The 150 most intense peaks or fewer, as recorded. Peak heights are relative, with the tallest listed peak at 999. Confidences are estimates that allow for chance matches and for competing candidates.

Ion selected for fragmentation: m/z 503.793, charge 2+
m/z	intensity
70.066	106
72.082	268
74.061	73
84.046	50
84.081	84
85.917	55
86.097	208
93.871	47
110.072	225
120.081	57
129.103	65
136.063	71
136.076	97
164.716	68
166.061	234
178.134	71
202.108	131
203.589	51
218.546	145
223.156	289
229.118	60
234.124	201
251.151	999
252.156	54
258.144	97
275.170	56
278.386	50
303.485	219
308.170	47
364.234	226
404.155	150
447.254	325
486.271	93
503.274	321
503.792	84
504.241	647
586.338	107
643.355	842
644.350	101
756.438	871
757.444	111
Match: LHLGPIGSGR
Chance of being right: 90%
Modifications: none
Chemical formula: C44H75N15O12
Calculated monoisotopic mass: 1005.5720 Da
Explained intensity: 57%
Bond coverage: 4 of 9
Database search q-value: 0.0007
Species: Drosophila melanogaster
Order taken from the database: P5-R10
Identified fragments:
70.07 Imm-P
86.10 Imm-L/I
110.07 Imm-H
223.16 a(2)
251.15 b(2)
252.16 b(2) isotope
258.14 internal IGS
308.17 internal HLG
364.23 b(3)
447.25 y(9)++
503.79 precursor++
586.34 y(6)
643.36 y(7)
756.44 y(8)
757.44 y(8) isotope

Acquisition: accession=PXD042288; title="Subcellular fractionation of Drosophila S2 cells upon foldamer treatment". The sample was obtained from Drosophila melanogaster. The sample: material: cultured cells; medium: Schneider's Drosophila medium; time: 48 h. Protease for the digest: trypsin. Fragmentation was carried out by HCD, with Q Exactive HF as the instrument.